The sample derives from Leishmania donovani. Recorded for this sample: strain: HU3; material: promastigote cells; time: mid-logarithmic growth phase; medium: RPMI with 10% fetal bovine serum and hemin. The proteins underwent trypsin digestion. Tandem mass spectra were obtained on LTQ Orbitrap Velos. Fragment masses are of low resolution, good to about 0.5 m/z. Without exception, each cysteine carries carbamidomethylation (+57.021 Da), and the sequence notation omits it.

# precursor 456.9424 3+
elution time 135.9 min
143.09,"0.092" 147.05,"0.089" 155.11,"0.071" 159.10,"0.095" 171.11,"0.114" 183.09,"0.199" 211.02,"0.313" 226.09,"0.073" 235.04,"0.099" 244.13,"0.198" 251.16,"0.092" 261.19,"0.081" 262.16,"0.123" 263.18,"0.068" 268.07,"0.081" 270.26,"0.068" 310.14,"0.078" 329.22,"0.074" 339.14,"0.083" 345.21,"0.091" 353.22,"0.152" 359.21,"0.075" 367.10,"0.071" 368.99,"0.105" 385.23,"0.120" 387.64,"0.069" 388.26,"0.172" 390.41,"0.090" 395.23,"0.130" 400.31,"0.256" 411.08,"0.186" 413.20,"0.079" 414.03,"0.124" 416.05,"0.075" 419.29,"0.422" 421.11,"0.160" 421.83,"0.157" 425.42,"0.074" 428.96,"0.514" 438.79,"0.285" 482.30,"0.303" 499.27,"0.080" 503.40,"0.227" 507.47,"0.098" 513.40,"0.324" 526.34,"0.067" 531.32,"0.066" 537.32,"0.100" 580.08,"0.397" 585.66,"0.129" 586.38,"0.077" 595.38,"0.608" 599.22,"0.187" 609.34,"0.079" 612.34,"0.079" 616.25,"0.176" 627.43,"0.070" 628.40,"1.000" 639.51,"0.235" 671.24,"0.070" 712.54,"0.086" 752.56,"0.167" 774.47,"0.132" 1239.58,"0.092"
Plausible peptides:
- IPGLVDFNIRPK (99%)
Molecular formula: C64H105N17O16
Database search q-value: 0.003
Annotation:
143.09,"0.092"(none) 147.05,"0.089"(y1) 155.11,"0.071"(none) 159.10,"0.095"(none) 171.11,"0.114"(none) 183.09,"0.199"(a2) 211.02,"0.313"(b2) 226.09,"0.073"(y2-H2O) 235.04,"0.099"(none) 244.13,"0.198"(y2) 251.16,"0.092"(none) 261.19,"0.081"(none) 262.16,"0.123"(none) 263.18,"0.068"(none) 268.07,"0.081"(b3) 270.26,"0.068"(none) 310.14,"0.078"(none) 329.22,"0.074"(none) 339.14,"0.083"(none) 345.21,"0.091"(none) 353.22,"0.152"(none) 359.21,"0.075"(none) 367.10,"0.071"(none) 368.99,"0.105"(none) 385.23,"0.120"(none) 387.64,"0.069"(none) 388.26,"0.172"(none) 390.41,"0.090"(none) 395.23,"0.130"(none) 400.31,"0.256"(y3) 411.08,"0.186"(none) 413.20,"0.079"(none) 414.03,"0.124"(none) 416.05,"0.075"(none) 419.29,"0.422"(y11 3+) 421.11,"0.160"(none) 421.83,"0.157"(none) 425.42,"0.074"(none) 428.96,"0.514"(b8 2+) 438.79,"0.285"(none) 482.30,"0.303"(none) 499.27,"0.080"(none) 503.40,"0.227"(none) 507.47,"0.098"(none) 513.40,"0.324"(y4) 526.34,"0.067"(none) 531.32,"0.066"(none) 537.32,"0.100"(none) 580.08,"0.397"(y10 2+) 585.66,"0.129"(none) 586.38,"0.077"(none) 595.38,"0.608"(b6) 599.22,"0.187"(none) 609.34,"0.079"(y5-H2O) 612.34,"0.079"(b11 2+) 616.25,"0.176"(none) 627.43,"0.070"(y5) 628.40,"1.000"(y11 2+) 639.51,"0.235"(none) 671.24,"0.070"(none) 712.54,"0.086"(none) 752.56,"0.167"(none) 774.47,"0.132"(y6) 1239.58,"0.092"(none)